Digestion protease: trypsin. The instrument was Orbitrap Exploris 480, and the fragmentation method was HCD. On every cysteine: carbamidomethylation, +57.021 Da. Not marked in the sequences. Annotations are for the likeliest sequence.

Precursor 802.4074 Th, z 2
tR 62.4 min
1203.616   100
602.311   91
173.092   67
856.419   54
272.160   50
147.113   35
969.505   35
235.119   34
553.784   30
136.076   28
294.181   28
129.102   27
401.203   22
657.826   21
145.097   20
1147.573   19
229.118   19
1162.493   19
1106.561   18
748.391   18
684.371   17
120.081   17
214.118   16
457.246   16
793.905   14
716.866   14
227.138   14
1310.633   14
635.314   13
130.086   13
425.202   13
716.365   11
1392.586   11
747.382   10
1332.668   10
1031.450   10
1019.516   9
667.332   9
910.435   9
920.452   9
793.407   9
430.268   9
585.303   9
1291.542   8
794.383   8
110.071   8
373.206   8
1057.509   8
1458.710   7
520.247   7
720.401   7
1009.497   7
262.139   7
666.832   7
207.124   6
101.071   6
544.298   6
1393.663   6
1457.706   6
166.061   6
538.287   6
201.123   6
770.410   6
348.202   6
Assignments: 101.07 [imm Q], 110.07 [imm H], 120.08 [imm F], 129.10 [y1-H2O], 130.09 [y1-NH3], 136.08 [imm Y], 145.10 [a2], 147.11 [y1], 173.09 [b2], 201.12 [internal-VE-CO], 207.12 [internal-PH-CO], 229.12 [internal-VE], 235.12 [internal-PH], 272.16 [b3], 294.18 [y2], 348.20 [internal-PHI], 373.21 [a4], 401.20 [b4], 457.25 [y3], 520.25 [internal-PHIGD], 553.78 [y9^2], 585.30 [y4], 602.31 [y10^2], 635.31 [b6], 657.83 [y11-H2O^2], 666.83 [y11^2], 667.33 [y11^2 13C], 684.37 [y5], 716.37 [y12^2], 716.87 [y12^2 13C], 720.40 [a7], 748.39 [b7], 793.41 [p-H2O^2], 793.91 [p-H2O^2 13C], 856.42 [y7], 920.45 [b9], 969.51 [y8], 1019.52 [b10], 1106.56 [y9], 1147.57 [b11], 1203.62 [y10], 1310.63 [b12], 1332.67 [y11], 1457.71 [b13], 1458.71 [b13 13C]
Potential peptides:
1) TAVEPHIGDVQYFK: 0.99
Mods: none | Precursor error: -2.5 ppm | Matched intensity: 84% | Backbone bonds with an ion: 11 of 13 | Neutral mass: 1602.800 Da | Order not fixed by the main ion series: T1-A2, G8-D9
Likely co-fragmented peptide: VNTEMM[Oxidation]NTMIYDK/2 at m/z 803.35, with 214.12 [b2], 262.14 [y2], 425.20 [y3], 538.29 [y4], 1031.45 [y8], 1162.49 [y9], 1291.54 [y10], 1392.59 [y11]